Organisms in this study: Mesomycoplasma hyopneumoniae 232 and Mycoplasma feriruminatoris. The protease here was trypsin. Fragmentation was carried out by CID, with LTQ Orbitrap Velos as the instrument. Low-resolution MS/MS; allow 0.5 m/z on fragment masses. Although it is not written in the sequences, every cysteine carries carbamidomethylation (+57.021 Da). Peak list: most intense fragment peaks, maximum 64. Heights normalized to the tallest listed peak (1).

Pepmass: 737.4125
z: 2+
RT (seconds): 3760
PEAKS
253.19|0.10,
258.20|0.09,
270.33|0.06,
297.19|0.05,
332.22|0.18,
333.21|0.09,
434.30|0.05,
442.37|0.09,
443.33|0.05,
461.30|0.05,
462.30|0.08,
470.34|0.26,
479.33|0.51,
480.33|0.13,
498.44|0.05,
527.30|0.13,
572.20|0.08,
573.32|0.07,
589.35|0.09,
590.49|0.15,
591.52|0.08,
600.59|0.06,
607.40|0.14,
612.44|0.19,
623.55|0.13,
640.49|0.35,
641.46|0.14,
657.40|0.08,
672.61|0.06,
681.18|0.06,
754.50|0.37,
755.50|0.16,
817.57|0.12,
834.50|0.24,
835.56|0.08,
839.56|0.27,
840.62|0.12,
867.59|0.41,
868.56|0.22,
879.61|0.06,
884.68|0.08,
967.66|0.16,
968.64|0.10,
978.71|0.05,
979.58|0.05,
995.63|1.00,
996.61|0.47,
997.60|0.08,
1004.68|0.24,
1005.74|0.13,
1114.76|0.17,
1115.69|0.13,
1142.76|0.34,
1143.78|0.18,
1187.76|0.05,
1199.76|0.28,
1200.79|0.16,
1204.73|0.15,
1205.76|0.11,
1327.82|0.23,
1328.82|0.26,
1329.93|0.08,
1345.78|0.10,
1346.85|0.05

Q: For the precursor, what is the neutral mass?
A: 1472.810 Da = 2 × (m/z − 1.00728).

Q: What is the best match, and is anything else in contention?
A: IRAEGINLQFGQK (0.99)

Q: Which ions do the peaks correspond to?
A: 995.63: b9; 479.33: y4; 996.61: b9 iso1; 867.59: b8; 754.50: b7; 640.49: b6; 1142.76: b10; 1199.76: b11; 839.56: a8; 470.34: b4; 1004.68: y9; 834.50: y7; 1327.82: b12; 868.56: b8 iso1; 612.44: a6; 1143.78: b10 iso1; 332.22: y3; 1114.76: a10; 967.66: a9; 755.50: b7 iso1; 1200.79: b11 iso1; 1204.73: y11; 641.46: b6 iso1; 607.40: y5; 480.33: y4 iso1; 1005.74: y9 iso1; 527.30: b5; 817.57: y7-NH3; 1205.76: y11 iso1; 253.19: b2-NH3; 258.20: y2-NH3; 442.37: a4; 589.35: y5-H2O; 835.56: y7 iso1; 462.30: y4-NH3; 270.33: b2; 681.18: y12 2+; 600.59: b11 2+; 461.30: y4-H2O; 434.30: b8 2+; 1187.76: y11-NH3; 498.44: b9 2+; 978.71: b9-NH3

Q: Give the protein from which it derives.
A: NADH oxidase (NOxase) (nox, Q601A3, Mesomycoplasma hyopneumoniae), residues 201 to 213.

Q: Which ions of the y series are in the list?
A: y3, y4, y5, y7, y9, y11 and y12.